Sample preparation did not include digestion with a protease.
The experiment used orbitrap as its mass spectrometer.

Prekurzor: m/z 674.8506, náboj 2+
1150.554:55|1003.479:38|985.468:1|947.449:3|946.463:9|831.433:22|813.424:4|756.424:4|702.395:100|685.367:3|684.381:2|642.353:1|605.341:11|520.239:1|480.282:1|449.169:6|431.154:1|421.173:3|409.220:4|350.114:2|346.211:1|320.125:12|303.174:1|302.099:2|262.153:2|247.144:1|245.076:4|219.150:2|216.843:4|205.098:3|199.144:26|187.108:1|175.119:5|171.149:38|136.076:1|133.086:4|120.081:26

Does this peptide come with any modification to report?
No modifications to list.

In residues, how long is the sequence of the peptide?
12 residues.

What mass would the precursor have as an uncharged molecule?
The neutral mass is 1347.687 Da, from (m/z − 1.00728) × 2.

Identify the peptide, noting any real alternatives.
1) VVFGDEPPVFSR	high

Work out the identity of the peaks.
120.081 → imm(F)
171.149 → a2
175.119 → y1
199.144 → b2
205.098 → int(FG)
219.150 → int(VF-CO)
245.076 → int(DE)
247.144 → int(VF)
262.153 → y2
302.099 → int(GDE)
320.125 → int(FGD)
346.211 → b3
409.220 → y3
449.169 → int(FGDE)
605.341 → y5
684.381 → y6-H2O
685.367 → y6-NH3
702.395 → y6
813.424 → y7-H2O
831.433 → y7
946.463 → y8
985.468 → y9-H2O
1003.479 → y9
1150.554 → y10

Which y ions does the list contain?
y1, y2, y3, y5, y6, y7, y8, y9 and y10.

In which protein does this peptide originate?
Tumor susceptibility gene 101 protein (TSG101, Q99816), residues 133 to 144.

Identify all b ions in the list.
b2 and b3.

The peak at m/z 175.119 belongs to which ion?
The signal at m/z 175.119 is annotated y1: the last residue (R), charge 1+.